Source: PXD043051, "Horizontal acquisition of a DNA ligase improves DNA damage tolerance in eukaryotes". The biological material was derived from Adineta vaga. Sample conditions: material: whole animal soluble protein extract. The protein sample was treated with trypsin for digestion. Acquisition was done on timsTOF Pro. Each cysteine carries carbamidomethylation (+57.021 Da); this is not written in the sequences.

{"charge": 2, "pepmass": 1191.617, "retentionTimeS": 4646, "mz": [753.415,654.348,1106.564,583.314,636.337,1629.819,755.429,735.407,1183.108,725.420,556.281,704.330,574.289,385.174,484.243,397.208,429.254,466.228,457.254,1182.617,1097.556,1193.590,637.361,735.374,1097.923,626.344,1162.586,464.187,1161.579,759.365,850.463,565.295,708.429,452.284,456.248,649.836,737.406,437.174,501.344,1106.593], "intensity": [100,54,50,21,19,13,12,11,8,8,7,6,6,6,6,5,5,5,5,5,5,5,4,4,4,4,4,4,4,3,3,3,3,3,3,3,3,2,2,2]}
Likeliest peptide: AVPEGTVVPTGNVLMTIENTDPK (highly likely)
Molecular formula: C103H172N26O36S
Share of listed intensity explained: 80%
Neutral mass: 2381.219 Da
Order not fixed by the main ion series: A1-V2, P3-E4, G5-V7, T10-V13, L14-E18, N19-K23
Explained peaks:
int. PEGT: 385.174
b4: 397.208
int. PEGTV: 484.243
y5-H2O: 556.281
y5: 574.289
int. PEGTVV: 583.314
b7-H2O: 636.337
b7: 654.348
a8: 725.420
b8-H2O: 735.407
b8: 753.415
b9: 850.463
y21-H2O++: 1097.556
y21++: 1106.564
y10: 1161.579
y10 isotope: 1162.586
parent-H2O++: 1182.617
parent-NH3++: 1183.108
y15: 1629.819